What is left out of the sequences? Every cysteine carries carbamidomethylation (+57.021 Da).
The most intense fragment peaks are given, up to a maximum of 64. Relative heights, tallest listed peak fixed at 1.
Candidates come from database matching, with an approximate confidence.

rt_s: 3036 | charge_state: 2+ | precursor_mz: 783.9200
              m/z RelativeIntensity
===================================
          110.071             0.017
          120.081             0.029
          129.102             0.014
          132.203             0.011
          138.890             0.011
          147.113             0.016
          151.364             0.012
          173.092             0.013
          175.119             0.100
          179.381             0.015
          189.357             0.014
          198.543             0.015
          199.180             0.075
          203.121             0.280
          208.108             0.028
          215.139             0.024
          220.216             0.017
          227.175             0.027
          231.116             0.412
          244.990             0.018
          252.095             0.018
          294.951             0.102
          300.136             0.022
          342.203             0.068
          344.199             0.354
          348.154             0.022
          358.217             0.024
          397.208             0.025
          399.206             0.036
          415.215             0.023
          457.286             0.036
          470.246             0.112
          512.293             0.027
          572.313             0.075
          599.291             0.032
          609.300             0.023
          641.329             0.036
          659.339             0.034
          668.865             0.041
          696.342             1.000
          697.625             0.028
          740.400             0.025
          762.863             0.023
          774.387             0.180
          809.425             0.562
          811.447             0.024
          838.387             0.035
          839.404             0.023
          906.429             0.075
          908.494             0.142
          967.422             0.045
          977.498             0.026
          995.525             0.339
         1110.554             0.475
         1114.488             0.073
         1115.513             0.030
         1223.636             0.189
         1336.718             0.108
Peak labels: 175.119: y1; 470.246: y4; 599.291: y5; 696.342: y6; 809.425: y7; 908.494: y8; 995.525: y9; 1110.554: y10; 1223.636: y11; 1336.718: y12; 668.865: y12 2+; 231.116: b2; 344.199: b3; 457.286: b4; 572.313: b5; 659.339: b6; 641.329: b6-H2O; 740.400: b7-H2O; 203.121: a2; 199.180: int(LL-CO); 227.175: int(LL); 342.203: int(LLD); 415.215: int(LDSV); 110.071: H immonium
Proposed peptide: MVLLDSVLPESAHR (firm)
Mods: none
Formula: C68H115N19O21S
Calculated mass: 1565.8236 Da
Mass error: +1.2 ppm
From protein: BPI fold-containing family B member 1 (BPIFB1, Q8TDL5)
Taxon: Homo sapiens
Order taken from the database: M1-V2, S11-H13

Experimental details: Sample origin: Homo sapiens. Ion dissociation was performed by HCD.